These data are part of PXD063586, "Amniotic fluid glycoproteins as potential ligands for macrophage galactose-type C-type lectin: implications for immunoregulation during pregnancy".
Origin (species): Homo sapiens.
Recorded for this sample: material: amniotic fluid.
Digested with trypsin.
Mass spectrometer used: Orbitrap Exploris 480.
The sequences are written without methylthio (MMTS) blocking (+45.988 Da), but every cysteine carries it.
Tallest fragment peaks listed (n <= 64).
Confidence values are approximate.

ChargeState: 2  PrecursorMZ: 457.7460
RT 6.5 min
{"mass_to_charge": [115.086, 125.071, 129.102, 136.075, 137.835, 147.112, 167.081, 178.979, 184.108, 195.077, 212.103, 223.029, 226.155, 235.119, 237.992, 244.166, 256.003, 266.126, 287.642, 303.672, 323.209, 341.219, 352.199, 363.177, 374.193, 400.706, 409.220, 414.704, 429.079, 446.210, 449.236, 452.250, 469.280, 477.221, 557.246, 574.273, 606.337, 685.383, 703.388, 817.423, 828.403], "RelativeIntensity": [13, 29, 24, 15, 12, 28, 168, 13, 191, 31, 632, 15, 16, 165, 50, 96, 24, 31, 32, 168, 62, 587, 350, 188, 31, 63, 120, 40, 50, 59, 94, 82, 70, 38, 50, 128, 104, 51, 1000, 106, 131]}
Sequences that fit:
#1 PNPHQPPK: 0.99
Chemical formula: C41H63N13O11
Monoisotopic mass: 913.4770 Da
Share of listed intensity explained: 85%
Cleavages seen: 7 of 7
Protein: Mucin-7 (MUC7, Q8TAX7)
Location: 85-92
Measured neutral mass: 913.477 Da
Order taken from the database: none
Assignments:
147.112 → y1
244.166 → y2
341.219 → y3
469.280 → y4
606.337 → y5
303.672 → y5^2
703.388 → y6
352.199 → y6^2
409.220 → y7^2
212.103 → b2
446.210 → b4
574.273 → b5
287.642 → b5^2
129.102 → y1-H2O
226.155 → y2-H2O
323.209 → y3-H2O
452.250 → y4-NH3
400.706 → y7-NH3^2
195.077 → b2-NH3
557.246 → b5-NH3
184.108 → a2
449.236 → precursor-NH3^2
235.119 → internal-PH
266.126 → internal-HQ
363.177 → internal-PHQ
477.221 → internal-NPHQ